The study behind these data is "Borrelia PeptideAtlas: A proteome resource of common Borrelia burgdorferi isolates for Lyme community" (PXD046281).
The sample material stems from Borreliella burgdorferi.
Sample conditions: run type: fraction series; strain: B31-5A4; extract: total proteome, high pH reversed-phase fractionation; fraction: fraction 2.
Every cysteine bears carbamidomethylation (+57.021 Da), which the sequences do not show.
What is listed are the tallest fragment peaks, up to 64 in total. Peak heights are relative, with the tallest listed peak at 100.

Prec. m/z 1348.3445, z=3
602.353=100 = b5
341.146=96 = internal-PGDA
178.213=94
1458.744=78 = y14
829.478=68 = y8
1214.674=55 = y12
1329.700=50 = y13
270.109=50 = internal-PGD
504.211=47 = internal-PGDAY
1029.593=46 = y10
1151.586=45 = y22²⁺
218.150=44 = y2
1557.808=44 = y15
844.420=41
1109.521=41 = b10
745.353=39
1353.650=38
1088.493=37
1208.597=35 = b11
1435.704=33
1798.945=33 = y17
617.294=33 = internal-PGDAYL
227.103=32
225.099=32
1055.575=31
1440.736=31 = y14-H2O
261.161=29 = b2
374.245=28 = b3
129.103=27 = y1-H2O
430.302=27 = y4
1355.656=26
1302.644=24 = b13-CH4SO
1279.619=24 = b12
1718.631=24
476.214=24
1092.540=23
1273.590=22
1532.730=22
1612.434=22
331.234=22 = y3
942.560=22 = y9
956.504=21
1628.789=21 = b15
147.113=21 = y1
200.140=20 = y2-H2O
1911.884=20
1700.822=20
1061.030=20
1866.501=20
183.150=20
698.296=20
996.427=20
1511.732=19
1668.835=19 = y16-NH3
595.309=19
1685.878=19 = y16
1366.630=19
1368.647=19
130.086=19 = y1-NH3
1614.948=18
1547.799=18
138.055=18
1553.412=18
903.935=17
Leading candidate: IFIIDSSGM[Oxidation]EVASYVLPGDAYLQVEDGQSINIGDVIAK
How sure: 0.99
Elemental formula: C180H284N42O61S
Bond coverage: 21 of 37
Neutral mass: 4042.012 Da
Order not shown by the fragments: I1-F2, I4-D5, S6-E10, S13-V15, P17-Y21, G27-Q28, N31-D34